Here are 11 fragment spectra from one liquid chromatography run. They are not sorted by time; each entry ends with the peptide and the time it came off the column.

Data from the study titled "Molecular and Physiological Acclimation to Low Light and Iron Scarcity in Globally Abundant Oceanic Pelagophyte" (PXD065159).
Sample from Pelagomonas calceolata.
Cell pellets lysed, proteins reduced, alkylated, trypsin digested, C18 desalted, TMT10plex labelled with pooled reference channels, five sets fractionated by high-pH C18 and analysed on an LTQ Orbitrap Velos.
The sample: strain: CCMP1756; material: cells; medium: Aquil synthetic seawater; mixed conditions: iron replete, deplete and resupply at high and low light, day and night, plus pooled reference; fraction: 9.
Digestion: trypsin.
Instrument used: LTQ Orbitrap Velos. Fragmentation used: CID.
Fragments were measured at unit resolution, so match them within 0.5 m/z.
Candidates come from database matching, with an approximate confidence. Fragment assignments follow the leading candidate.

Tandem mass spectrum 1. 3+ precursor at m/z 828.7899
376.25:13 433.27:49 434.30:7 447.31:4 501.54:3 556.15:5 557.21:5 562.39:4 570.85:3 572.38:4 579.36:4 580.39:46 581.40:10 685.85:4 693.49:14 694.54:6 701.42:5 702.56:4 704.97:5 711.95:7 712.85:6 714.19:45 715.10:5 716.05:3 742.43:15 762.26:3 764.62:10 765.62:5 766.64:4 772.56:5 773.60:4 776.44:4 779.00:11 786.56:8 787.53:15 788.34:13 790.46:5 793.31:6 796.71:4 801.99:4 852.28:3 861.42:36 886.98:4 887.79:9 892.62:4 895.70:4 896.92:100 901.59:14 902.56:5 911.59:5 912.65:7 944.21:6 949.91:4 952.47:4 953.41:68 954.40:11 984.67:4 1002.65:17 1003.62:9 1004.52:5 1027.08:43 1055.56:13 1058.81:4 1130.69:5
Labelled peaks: 896.92 -> b15++; 953.41 -> b16++; 433.27 -> y2+; 580.39 -> y3+; 714.19 -> b12++; 861.42 -> b14++; 1002.65 -> b8+; 787.53 -> b13++; 693.49 -> y4+; 901.59 -> b7+; 376.25 -> y1+; 764.62 -> y5+; 581.40 -> y3+ isotope; 1003.62 -> b8+ isotope; 887.79 -> b15-H2O++; 434.30 -> y2+ isotope; 694.54 -> y4+ isotope; 772.56 -> b6+; 701.42 -> b5+; 902.56 -> b7+ isotope; 765.62 -> y5+ isotope; 911.59 -> y6+; 1058.81 -> y7+; 572.38 -> b4+; 562.39 -> y3-H2O+; 892.62 -> y14++
Best match: [+229.1629]-ASIAEAETPQQAFFALFGK[+229.1629]
Conf.: confident
Recorded at 75.3 min

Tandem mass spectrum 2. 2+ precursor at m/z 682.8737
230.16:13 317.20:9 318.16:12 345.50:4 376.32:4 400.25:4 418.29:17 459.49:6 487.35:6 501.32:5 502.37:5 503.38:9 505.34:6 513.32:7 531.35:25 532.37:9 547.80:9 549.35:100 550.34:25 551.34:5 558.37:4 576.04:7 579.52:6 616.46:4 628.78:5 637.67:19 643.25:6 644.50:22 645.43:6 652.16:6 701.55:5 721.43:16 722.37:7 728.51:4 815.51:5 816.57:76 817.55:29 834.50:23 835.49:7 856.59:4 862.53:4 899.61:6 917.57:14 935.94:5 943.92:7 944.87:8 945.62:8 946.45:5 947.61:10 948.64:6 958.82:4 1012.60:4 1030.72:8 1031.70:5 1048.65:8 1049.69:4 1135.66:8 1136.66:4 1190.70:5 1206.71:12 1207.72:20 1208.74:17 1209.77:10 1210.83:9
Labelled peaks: 549.35 -> y4+; 816.57 -> b6+; 817.55 -> b6+ isotope; 531.35 -> b3+ or y4-H2O+; 550.34 -> y4+ isotope; 834.50 -> y7+; 644.50 -> b4+; 418.29 -> b2+; 721.43 -> y6+; 917.57 -> b7+; 318.16 -> y2-NH3+; 947.61 -> y8+; 503.38 -> a3+; 317.20 -> b1+ or y2-H2O+; 1030.72 -> b8+; 1048.65 -> y9+; 835.49 -> y7+ isotope; 513.32 -> b3-H2O+; 722.37 -> y6+ isotope; 899.61 -> b7-H2O+; 948.64 -> y8+ isotope; 645.43 -> b4+ isotope; 1190.70 -> b9+; 701.55 -> b5+; 1031.70 -> b8+ isotope; 1012.60 -> b8-H2O+; 400.25 -> b2-H2O+; 616.46 -> a4+; 1049.69 -> y9+ isotope
Best match: [+229.1629]-STIIGDTIC[+57.0215]R
Conf.: confident
Recorded at 46.8 min

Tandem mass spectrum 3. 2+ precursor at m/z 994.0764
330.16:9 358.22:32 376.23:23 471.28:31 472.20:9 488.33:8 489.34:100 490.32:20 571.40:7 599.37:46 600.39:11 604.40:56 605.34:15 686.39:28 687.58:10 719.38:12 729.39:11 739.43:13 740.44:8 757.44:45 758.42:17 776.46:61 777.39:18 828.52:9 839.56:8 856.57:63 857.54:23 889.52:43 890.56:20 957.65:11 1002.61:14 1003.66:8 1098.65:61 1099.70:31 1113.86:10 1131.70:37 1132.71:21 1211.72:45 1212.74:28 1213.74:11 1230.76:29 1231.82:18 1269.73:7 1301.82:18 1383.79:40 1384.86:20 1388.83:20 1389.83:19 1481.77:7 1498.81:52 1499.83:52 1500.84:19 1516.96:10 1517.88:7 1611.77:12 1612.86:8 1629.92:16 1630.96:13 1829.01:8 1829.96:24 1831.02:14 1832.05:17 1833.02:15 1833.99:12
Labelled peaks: 489.34 -> y2+; 856.57 -> b6+; 1098.65 -> b8+; 776.46 -> y5+; 604.40 -> y3+; 1499.83 -> y12-NH3+; 1498.81 -> b12+; 599.37 -> b3+; 1211.72 -> b9+; 757.44 -> b5+; 889.52 -> y6+; 1383.79 -> b11+; 1131.70 -> y8+; 358.22 -> b1+; 1099.70 -> b8+ isotope; 471.28 -> b2+; 1230.76 -> y9+; 686.39 -> b4+; 376.23 -> y1+; 857.54 -> b6+ isotope; 1132.71 -> y8+ isotope; 1388.83 -> y11+; 890.56 -> y6+ isotope; 1384.86 -> b11+ isotope; 490.32 -> y2+ isotope; 1500.84 -> y12-NH3+ isotope; 1389.83 -> y11+ isotope; 1301.82 -> y10+; 1231.82 -> y9+ isotope; 777.39 -> y5+ isotope; 1629.92 -> y13+; 605.34 -> y3+ isotope; 1002.61 -> y7+; 1630.96 -> y13+ isotope; 739.43 -> b5-H2O+; 719.38 -> y4+; 1611.77 -> b13+; 600.39 -> b3+ isotope; 729.39 -> a5+; 687.58 -> b4+ isotope; 1516.96 -> y12+; 828.52 -> a6+; 330.16 -> a1+; 472.20 -> b2+ isotope; 1003.66 -> y7+ isotope; 839.56 -> b6-NH3+; 571.40 -> a3+; 1481.77 -> b12-NH3+; 1517.88 -> y12+ isotope
Best match: [+229.1629]-QLQSAVELLGDDLK[+229.1629]
Conf.: confident
Recorded at 69.1 min

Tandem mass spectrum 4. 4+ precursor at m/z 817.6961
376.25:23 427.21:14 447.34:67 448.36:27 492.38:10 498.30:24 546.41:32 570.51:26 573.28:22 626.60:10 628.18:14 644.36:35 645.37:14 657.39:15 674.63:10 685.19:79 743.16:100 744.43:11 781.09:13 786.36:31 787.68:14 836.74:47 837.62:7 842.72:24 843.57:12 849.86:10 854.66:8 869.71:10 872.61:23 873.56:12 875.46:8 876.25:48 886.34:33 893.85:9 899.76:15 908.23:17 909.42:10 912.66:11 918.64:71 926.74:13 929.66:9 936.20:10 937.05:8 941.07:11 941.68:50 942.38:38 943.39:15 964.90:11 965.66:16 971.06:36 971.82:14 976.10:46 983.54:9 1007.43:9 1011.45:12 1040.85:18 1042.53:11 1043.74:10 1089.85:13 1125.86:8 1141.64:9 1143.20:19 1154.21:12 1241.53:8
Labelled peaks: 743.16 -> y19+++; 685.19 -> y11++; 447.34 -> y2+; 941.68 -> b19-H2O++; 836.74 -> y14++ or y22-H2O+++; 971.06 -> y27+++; 644.36 -> b7+; 886.34 -> y15++; 546.41 -> y3+; 448.36 -> y2+ isotope; 570.51 -> y8++; 498.30 -> b5-H2O+; 376.25 -> y1+; 573.28 -> b6+; 1143.20 -> b23++; 965.66 -> y7-H2O+; 657.39 -> y4-NH3+; 787.68 -> y5+; 427.21 -> b4-H2O+; 645.37 -> b7+ isotope; 1042.53 -> b11+; 492.38 -> y7++; 983.54 -> y7+; 1007.43 -> b21++ or y17++; 1141.64 -> b12+
Best match: [+42.0106]-TTLSAGAVEGIVNEIVTSDGGDRPVLQVAK[+229.1629]
Conf.: confident
Recorded at 75.4 min

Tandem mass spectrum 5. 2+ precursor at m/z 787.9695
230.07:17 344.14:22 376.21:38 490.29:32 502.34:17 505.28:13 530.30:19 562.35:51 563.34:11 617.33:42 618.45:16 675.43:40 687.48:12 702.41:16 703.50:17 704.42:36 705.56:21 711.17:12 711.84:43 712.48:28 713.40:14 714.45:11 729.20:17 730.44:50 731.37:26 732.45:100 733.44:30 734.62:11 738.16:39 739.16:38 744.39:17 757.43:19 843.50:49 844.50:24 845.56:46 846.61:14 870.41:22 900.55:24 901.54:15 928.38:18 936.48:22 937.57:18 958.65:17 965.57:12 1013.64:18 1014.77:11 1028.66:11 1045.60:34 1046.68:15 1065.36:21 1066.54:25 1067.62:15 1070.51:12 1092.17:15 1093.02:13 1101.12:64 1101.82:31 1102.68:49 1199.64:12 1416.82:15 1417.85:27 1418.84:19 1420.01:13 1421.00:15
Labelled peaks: 732.45 -> y5+; 562.35 -> y3+; 730.44 -> b4+; 843.50 -> b5+; 845.56 -> y6+; 617.33 -> b3+; 675.43 -> y4+; 376.21 -> y1+; 1045.60 -> y8+; 733.44 -> y5+ isotope; 712.48 -> b4-H2O+; 731.37 -> b4+ isotope; 844.50 -> b5+ isotope; 900.55 -> b6+; 344.14 -> b1+; 530.30 -> b2+; 1013.64 -> b7+; 958.65 -> y7+; 502.34 -> a2+; 702.41 -> a4+; 618.45 -> b3+ isotope; 901.54 -> b6+ isotope; 1046.68 -> y8+ isotope; 846.61 -> y6+ isotope; 505.28 -> y2+; 1199.64 -> b9+; 1070.51 -> b8+; 1028.66 -> y8-NH3+; 1014.77 -> b7+ isotope; 563.34 -> y3+ isotope
Best match: [+229.1629]-NWSLIGLGEK[+229.1629]
Conf.: confident
Recorded at 62.2 min

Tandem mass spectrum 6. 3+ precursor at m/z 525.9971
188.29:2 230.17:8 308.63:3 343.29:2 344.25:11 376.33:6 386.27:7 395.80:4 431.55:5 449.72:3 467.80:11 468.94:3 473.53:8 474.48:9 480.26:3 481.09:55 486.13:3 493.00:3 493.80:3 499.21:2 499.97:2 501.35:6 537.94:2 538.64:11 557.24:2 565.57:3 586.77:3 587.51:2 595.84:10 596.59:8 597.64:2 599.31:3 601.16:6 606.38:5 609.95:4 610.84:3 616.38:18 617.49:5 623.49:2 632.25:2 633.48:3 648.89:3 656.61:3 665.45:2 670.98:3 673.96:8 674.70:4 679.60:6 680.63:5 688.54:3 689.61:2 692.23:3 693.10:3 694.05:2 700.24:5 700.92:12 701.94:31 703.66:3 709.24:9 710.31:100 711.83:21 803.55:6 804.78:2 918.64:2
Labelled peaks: 481.09 -> y5++; 616.38 -> b3+; 538.64 -> y6++; 595.84 -> y7++; 386.27 -> b1+; 376.33 -> y1+; 501.35 -> b2+; 431.55 -> y4++; 617.49 -> b3+ isotope; 599.31 -> b3-NH3+
Best match: [+229.1629]-RDDVAGK[+229.1629]K[+229.1629]
Conf.: probable
Recorded at 27.1 min

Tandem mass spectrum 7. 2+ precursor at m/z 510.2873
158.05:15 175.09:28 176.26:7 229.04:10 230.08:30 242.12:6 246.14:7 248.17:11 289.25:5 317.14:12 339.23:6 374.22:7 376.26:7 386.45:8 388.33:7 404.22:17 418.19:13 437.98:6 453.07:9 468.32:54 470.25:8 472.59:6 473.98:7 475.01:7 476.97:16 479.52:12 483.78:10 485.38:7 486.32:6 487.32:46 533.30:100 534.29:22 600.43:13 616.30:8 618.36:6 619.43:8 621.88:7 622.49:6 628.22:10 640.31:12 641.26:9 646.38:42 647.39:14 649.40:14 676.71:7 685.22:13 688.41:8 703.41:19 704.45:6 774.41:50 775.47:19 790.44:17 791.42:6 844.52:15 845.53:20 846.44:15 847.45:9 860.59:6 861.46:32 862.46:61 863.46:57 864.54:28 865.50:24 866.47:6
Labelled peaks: 533.30 -> b3+; 774.41 -> b5+; 487.32 -> y4+; 646.38 -> b4+; 175.09 -> y1+; 534.29 -> b3+ isotope; 845.53 -> b6+; 703.41 -> y6+; 775.47 -> b5+ isotope; 404.22 -> b2+; 647.39 -> b4+ isotope; 317.14 -> b1+; 616.30 -> y5+; 470.25 -> y4-NH3+; 246.14 -> y2+; 374.22 -> y3+; 376.26 -> a2+; 618.36 -> a4+; 704.45 -> y6+ isotope; 289.25 -> a1+
Best match: [+229.1629]-SSELQAR
Conf.: confident
Recorded at 26.1 min

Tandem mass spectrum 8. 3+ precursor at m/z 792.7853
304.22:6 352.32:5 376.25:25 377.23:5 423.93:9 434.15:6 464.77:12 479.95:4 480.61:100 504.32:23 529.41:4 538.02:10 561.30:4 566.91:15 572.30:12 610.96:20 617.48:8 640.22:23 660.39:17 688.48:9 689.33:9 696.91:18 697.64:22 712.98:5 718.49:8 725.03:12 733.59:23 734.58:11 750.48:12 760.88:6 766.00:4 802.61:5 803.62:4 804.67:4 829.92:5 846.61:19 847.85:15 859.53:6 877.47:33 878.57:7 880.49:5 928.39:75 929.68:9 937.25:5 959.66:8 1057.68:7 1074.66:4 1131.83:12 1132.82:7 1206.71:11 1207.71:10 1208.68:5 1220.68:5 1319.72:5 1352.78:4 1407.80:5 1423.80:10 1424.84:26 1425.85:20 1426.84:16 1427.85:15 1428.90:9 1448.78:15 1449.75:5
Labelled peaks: 928.39 -> b15-H2O++ or y6+; 877.47 -> b6+; 376.25 -> y1+; 504.32 -> y2+; 610.96 -> b9++; 660.39 -> b10++; 1448.78 -> b11+; 725.03 -> b11++; 464.77 -> y6++; 750.48 -> y11++; 617.48 -> y3+; 718.49 -> y4+; 878.57 -> b6+ isotope; 1057.68 -> y7+; 1220.68 -> b9+; 829.92 -> b13++; 377.23 -> y1+ isotope; 1319.72 -> b10+; 937.25 -> b15++; 880.49 -> b14++; 1449.75 -> b11+ isotope; 561.30 -> b8++; 529.41 -> y7++
Best match: [+229.1629]-VC[+57.0215]MASVPFVVEPITLQK[+229.1629]
Conf.: confident
Recorded at 69.8 min

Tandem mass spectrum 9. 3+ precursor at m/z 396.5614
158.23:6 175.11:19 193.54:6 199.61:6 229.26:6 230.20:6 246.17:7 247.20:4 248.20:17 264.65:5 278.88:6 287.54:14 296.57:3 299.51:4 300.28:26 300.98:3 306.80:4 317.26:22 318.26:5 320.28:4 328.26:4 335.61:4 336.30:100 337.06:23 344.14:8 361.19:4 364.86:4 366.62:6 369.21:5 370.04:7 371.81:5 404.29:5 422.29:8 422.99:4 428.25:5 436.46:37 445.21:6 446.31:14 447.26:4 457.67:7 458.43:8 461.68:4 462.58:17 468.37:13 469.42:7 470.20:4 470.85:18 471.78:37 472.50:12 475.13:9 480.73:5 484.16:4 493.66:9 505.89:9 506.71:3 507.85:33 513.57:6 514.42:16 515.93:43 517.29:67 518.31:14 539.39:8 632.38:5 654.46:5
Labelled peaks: 336.30 -> b4++; 517.29 -> y5+; 436.46 -> b6++; 471.78 -> b7++; 300.28 -> y3-NH3+; 317.26 -> y3+; 175.11 -> y1+; 518.31 -> y5+ isotope; 446.31 -> y4+; 468.37 -> b2-NH3+; 246.17 -> y2+; 632.38 -> y6+; 447.26 -> y4+ isotope
Best match: [+229.1629]-RVADAEAAR
Conf.: confident
Recorded at 16.5 min

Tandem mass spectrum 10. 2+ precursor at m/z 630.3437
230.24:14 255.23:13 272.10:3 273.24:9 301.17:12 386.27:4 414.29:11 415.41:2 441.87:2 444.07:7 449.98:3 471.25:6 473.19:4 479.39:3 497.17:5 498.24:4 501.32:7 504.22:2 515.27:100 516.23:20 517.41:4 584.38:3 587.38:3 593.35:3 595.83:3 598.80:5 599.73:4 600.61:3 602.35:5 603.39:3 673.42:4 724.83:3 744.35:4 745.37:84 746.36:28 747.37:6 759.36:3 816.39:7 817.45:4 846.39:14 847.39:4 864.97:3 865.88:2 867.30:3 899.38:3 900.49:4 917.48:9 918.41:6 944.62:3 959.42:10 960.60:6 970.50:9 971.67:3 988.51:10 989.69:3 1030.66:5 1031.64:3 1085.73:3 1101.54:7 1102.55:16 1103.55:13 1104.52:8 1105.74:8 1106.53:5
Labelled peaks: 515.27 -> y5+; 745.37 -> b5+; 746.36 -> b5+ isotope; 516.23 -> y5+ isotope; 846.39 -> y8+; 301.17 -> b1+; 414.29 -> b2+; 959.42 -> y9+; 988.51 -> b8+; 970.50 -> b8-H2O+; 273.24 -> a1+; 917.48 -> b7+; 816.39 -> b6+; 501.32 -> b3+; 918.41 -> b7+ isotope; 497.17 -> y5-H2O+; 602.35 -> a4+; 847.39 -> y8+ isotope; 817.45 -> b6+ isotope; 386.27 -> a2+; 971.67 -> b8-H2O+ isotope; 272.10 -> y2+; 989.69 -> b8+ isotope; 899.38 -> b7-H2O+; 759.36 -> y7+; 415.41 -> b2+ isotope
Best match: [+229.1629]-ALSEDATAPR
Conf.: confident
Recorded at 33.3 min

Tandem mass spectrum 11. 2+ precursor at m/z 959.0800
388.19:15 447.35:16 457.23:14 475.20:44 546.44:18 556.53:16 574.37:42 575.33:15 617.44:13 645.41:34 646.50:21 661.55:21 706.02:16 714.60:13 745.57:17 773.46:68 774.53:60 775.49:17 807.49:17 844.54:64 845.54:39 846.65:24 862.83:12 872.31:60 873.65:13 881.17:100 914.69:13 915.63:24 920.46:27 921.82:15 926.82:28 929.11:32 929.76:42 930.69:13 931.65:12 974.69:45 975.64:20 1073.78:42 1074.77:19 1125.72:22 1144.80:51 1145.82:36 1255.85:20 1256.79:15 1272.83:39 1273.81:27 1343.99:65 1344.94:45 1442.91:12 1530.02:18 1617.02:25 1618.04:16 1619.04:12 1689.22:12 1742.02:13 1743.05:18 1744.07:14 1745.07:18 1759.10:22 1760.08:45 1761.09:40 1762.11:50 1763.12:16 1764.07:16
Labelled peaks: 773.46 -> b6+; 1343.99 -> y10+; 844.54 -> b7+; 872.31 -> b13++; 1144.80 -> y8+; 974.69 -> y6+; 1344.94 -> y10+ isotope; 475.20 -> b3+; 574.37 -> b4+; 1073.78 -> y7+; 1272.83 -> y9+; 845.54 -> b7+ isotope; 1145.82 -> y8+ isotope; 645.41 -> b5+; 1273.81 -> y9+ isotope; 1617.02 -> y13+; 915.63 -> a8+; 1125.72 -> b10-H2O+; 661.55 -> y3+; 975.64 -> y6+ isotope; 1255.85 -> y9-NH3+; 1074.77 -> y7+ isotope; 1743.05 -> b13+; 1530.02 -> y12+; 546.44 -> a4+; 745.57 -> a6+; 447.35 -> a3+; 1618.04 -> y13+ isotope; 556.53 -> b4-H2O+; 575.33 -> b4+ isotope; 388.19 -> b2+; 457.23 -> b3-H2O+; 1744.07 -> b13+ isotope; 617.44 -> a5+; 873.65 -> y5+; 1442.91 -> y11+
Best match: [+229.1629]-ASSVAQAVTVLK[+229.1629]ER
Conf.: confident
Recorded at 52.5 min